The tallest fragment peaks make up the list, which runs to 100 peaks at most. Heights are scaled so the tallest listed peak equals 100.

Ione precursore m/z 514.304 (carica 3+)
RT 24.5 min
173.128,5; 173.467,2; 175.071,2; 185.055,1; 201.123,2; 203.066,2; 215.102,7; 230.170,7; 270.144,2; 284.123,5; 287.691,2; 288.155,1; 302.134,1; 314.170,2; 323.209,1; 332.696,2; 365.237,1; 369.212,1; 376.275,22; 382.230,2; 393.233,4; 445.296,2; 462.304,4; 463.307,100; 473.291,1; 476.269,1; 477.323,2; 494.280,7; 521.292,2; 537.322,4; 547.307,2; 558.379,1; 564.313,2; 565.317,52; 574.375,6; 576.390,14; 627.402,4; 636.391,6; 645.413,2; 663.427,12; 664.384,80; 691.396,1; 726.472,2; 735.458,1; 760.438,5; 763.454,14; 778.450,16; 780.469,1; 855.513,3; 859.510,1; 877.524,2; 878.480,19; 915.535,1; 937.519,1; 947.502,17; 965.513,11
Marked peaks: 173.128 (internal SL-CO); 175.071 (internal DS-CO); 185.055 (internal DS-H2O); 201.123 (internal SL); 203.066 (internal DS); 215.102 (internal VD); 230.170 (intact tag); 270.144 (internal SLS-H2O); 284.123 (internal VDS-H2O); 288.155 (internal SLS); 302.134 (internal VDS); 314.170 (internal VVD); 323.209 (y4-H2O²⁺); 365.237 (a1); 376.275 (y1); 393.233 (b1); 445.296 (y2-H2O); 463.307 (y2); 476.269 (b2-H2O); 494.280 (b2); 537.322 (a3); 547.307 (b3-H2O); 558.379 (y3-H2O); 565.317 (b3); 576.390 (y3); 636.391 (a4); 645.413 (y4-H2O); 663.427 (y4); 664.384 (b4); 735.458 (a5); 760.438 (y5-H2O); 763.454 (b5); 778.450 (y5); 859.510 (y6-H2O); 877.524 (y6); 878.480 (b6); 937.519 (a7); 947.502 (b7-H2O); 965.513 (b7)
Proposed sequence: (+229.16)-YTAVVDSLSK(+229.16)
Conf.: 0.99
PTMs: a TMT 6/10/11-plex tag on the N-terminus and a TMT 6/10/11-plex tag on K10 | Molecular formula: C64[13C]8H119N13[15N]2O21 | Matched intensity: 92% | Cleavages seen: 9 of 9 | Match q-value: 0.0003 | Protein: 1,3-beta-glucanosyltransferase (CTHT_0068680, G0SH48) | Protein's organism: Chaetomium thermophilum | Precursor neutral mass: 1539.890 Da
Apparently also in the isolation window: (+229.16)-GQVLVELPTK(+229.16) (3+), giving 477.323 (y2); 574.375 (y3); 627.402 (b4); 726.472 (b5); 855.513 (b6)

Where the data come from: Derived from Thermochaetoides thermophila. Enzyme used for proteolysis: trypsin. MS/MS on Q Exactive Plus, fragmentation by HCD.